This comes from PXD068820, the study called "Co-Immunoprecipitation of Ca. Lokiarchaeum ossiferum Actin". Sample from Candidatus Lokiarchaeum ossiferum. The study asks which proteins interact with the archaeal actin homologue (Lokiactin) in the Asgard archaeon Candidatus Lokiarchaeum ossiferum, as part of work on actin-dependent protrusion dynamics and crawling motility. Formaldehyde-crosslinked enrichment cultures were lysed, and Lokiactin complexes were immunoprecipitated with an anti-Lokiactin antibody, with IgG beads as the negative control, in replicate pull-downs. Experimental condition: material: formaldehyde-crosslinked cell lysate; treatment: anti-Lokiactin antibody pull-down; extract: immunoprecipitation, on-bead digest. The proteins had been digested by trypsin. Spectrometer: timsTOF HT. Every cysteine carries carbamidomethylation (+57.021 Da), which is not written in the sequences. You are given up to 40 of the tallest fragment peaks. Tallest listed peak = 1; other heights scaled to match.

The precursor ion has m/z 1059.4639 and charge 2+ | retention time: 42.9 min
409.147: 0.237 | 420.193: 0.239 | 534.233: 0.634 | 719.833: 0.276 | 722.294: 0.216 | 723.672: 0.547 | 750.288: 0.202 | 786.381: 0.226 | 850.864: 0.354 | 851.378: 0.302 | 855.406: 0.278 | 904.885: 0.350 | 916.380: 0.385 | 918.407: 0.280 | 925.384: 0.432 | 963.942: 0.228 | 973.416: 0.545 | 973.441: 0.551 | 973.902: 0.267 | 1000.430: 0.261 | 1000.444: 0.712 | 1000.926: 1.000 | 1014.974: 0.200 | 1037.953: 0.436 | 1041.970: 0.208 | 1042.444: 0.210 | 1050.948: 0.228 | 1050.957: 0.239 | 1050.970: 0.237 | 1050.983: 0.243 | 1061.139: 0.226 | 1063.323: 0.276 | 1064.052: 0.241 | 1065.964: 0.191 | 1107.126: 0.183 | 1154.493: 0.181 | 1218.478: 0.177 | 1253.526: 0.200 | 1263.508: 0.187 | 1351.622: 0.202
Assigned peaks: 420.19 y3, 534.23 y4, 855.41 y7, 1351.62 y11, 719.83 y12++, 973.44 y16++, 1263.51 b11, 918.41 b16++, 1050.95 parent-NH3++
Putative peptide: GDVFTCSVMHEALHNHYT, probability 0.70